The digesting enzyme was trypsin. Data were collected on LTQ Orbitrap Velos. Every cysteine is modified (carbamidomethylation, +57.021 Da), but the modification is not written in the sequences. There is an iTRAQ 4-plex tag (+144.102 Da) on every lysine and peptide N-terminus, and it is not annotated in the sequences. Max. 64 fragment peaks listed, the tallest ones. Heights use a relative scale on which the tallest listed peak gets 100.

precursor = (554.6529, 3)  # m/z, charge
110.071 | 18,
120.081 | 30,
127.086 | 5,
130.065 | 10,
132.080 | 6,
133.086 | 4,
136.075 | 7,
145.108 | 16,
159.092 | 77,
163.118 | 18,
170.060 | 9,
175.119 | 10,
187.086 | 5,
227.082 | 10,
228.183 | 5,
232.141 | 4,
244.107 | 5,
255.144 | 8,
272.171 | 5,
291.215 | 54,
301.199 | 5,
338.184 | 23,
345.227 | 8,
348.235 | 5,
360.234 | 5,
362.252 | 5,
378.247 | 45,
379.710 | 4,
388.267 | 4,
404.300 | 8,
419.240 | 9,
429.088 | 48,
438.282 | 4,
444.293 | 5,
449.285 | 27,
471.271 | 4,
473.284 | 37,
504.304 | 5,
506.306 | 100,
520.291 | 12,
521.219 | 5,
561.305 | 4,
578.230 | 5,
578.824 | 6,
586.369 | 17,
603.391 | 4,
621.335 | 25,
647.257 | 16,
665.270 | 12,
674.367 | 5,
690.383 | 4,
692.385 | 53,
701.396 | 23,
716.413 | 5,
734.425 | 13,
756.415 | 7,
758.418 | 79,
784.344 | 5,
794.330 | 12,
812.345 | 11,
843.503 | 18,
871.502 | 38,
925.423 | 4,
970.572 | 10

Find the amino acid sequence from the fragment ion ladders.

The uncharged mass of the precursor at m/z 554.6529 (3+) is 1660.937 Da.

With water plus a proton (19.018) as the starting point, the y ladder from the C-terminus reads:
y1 291.215: +272.197 = K(+144.10)
y2 378.247: +87.032 = S
y3 449.285: +71.038 = A
y4 506.306: +57.021 = G
y5 692.385: +186.079 = W
Last y ion to whole peptide (MH+): 969.56 = an open gap

b ions in order from the N-terminus, measured from a proton (1.007):
b1 232.141: +231.134 = S with the terminal +144.10
b2 345.227: +113.086 = L/I
b3 473.284: +128.057 = Q
b4 586.369: +113.085 = L/I
b5 701.396: +115.027 = D
b6 758.418: +57.022 = G
b7 871.502: +113.084 = L/I
b8 970.572: +99.070 = V

SIQLDGLVWGASK matches; calculated mass 1660.939 Da. The mass differences alone cannot distinguish L from I.

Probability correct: 99%
Peak annotations: y4 (506.306), b6 (758.418), immonium W (159.092), y1 (291.215), y5 (692.385), y2 (378.247), b7 (871.502), b3 (473.284), y3 (449.285), b5 (701.396), y5-NH3²⁺ (338.184), a7 (843.503), b4 (586.369), b8 (970.572), b2 (345.227), int(WG) (244.107), y2-H2O (360.234), b1 (232.141)